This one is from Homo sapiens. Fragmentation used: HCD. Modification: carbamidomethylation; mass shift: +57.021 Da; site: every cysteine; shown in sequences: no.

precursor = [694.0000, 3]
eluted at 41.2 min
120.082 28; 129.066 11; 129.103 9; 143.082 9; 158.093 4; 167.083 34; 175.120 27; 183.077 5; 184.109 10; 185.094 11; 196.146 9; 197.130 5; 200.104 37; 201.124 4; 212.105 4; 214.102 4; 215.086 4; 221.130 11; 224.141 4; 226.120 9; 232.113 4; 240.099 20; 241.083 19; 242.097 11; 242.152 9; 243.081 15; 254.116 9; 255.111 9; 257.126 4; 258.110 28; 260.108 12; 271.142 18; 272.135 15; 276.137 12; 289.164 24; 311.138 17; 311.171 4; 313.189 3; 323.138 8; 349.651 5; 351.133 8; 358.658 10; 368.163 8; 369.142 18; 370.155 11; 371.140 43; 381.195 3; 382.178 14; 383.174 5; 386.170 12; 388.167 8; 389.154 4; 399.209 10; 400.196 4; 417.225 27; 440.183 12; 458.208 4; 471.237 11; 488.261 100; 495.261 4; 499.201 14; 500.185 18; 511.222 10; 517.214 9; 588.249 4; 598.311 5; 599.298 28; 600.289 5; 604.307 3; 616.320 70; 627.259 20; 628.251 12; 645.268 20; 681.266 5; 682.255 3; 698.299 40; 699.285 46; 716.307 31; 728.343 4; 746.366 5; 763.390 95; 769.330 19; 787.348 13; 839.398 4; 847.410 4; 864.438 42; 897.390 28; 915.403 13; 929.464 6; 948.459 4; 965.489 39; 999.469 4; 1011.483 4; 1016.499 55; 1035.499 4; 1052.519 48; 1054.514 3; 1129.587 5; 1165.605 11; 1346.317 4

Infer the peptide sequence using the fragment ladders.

With m/z 694.0000 and charge 3+, the precursor has a neutral mass of 2078.978 Da.

The y-ion series, read from the C-terminus, with a start of 19.018 (water plus a proton):
y1 175.120: +156.102 = R
y2 289.164: +114.044 = N
y3 417.225: +128.061 = Q
y4 488.261: +71.036 = A
y5 616.320: +128.059 = Q
y6 763.390: +147.070 = F
y7 864.438: +101.048 = T
y8 965.489: +101.051 = T
y9 1052.519: +87.030 = S
y10 1165.605: +113.086 = L/I
Going from the last y ion to the whole peptide (MH+): 914.38 = a stretch of undetermined residues

From a start of one proton (1.007), the b ions read from the N-terminal end:
b2 260.108: +259.101 = a gap, perhaps C(+57.02) + V, or M + Q
b3 388.167: +128.059 = Q
b4 517.214: +129.047 = E
b5 645.268: +128.054 = Q
b6 716.307: +71.039 = A
b7 787.348: +71.041 = A
b8 915.403: +128.055 = Q

Putting the steps together: [259.101]QEQAAQLSTTFQAQNR. This is not a full sequence. Each L may be isoleucine.

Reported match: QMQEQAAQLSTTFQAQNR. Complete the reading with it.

- QM: calculated 259.099, observed 259.101
Peptide mass: 2078.980 Da (calculated).

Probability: 90%
Peak annotations:
- imm F, 120.08
- internal AA, 143.08
- y1-NH3, 158.09
- y1, 175.12
- internal QA, 200.10
- internal LS, 201.12
- a2, 232.11
- internal QE-H2O, 240.10
- b2-H2O, 242.10
- internal QL, 242.15
- b2-NH3, 243.08
- internal QE, 258.11
- b2, 260.11
- internal QAA, 271.14
- y2-NH3, 272.14
- internal FQ, 276.14
- y2, 289.16
- internal AQL, 313.19
- b3-H2O, 370.16
- b3-NH3, 371.14
- internal QEQ, 386.17
- b3, 388.17
- internal MQE, 389.15
- y3-NH3, 400.20
- y3, 417.23
- y4-NH3, 471.24
- y4, 488.26
- b4-H2O, 499.20
- b4-NH3, 500.19
- b4, 517.21
- y5-NH3, 599.30
- y5, 616.32
- b5-H2O, 627.26
- b5, 645.27
- b6-H2O, 698.30
- b6-NH3, 699.29
- b6, 716.31
- y6-NH3, 746.37
- y6, 763.39
- b7-H2O, 769.33
- b7, 787.35
- y7-NH3, 847.41
- y7, 864.44
- b8-H2O, 897.39
- b8, 915.40
- y8-NH3, 948.46
- y8, 965.49
- y9-NH3, 1035.50
- y9, 1052.52
- y10, 1165.61